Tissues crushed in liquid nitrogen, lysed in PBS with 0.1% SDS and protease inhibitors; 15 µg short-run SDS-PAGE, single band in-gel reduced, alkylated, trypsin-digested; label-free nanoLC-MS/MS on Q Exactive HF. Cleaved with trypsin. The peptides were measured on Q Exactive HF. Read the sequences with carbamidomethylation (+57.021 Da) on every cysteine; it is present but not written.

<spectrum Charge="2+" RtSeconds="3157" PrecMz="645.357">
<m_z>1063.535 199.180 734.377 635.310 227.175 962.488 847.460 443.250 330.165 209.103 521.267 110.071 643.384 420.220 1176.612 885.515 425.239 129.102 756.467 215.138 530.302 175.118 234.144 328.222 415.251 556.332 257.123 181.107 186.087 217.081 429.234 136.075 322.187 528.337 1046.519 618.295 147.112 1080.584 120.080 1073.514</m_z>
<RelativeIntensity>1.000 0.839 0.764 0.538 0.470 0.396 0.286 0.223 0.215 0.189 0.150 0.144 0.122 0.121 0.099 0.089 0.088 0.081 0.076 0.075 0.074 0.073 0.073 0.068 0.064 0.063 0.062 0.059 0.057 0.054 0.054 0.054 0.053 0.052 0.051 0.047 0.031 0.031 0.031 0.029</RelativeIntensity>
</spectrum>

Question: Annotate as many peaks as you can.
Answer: {"175.118": "y1 +R", "420.220": "y4 +STG", "521.267": "y5 +T", "635.310": "y6 +N", "734.377": "y7 +V", "847.460": "y8 +I", "962.488": "y9 +D", "1063.535": "y10 +T", "1176.612": "y11 +L", "227.175": "b2 +IL", "328.222": "b3 +T", "443.250": "b4 +D", "556.332": "b5 +I", "425.239": "b4-H2O", "199.180": "a2", "415.251": "a4", "528.337": "a5", "215.138": "int. LT", "217.081": "int. TD", "330.165": "int. LTD", "429.234": "int. TDIV"}

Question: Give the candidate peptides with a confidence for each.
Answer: ILTDIVNTSTGR 0.99
Another precursor seems to contribute: ANAM(ox)EIIQNIR, 2+, precursor 644.84. Ions: b2 186.087, b3 257.123, y4 530.302, y5 643.384, y6 756.467, y7 885.515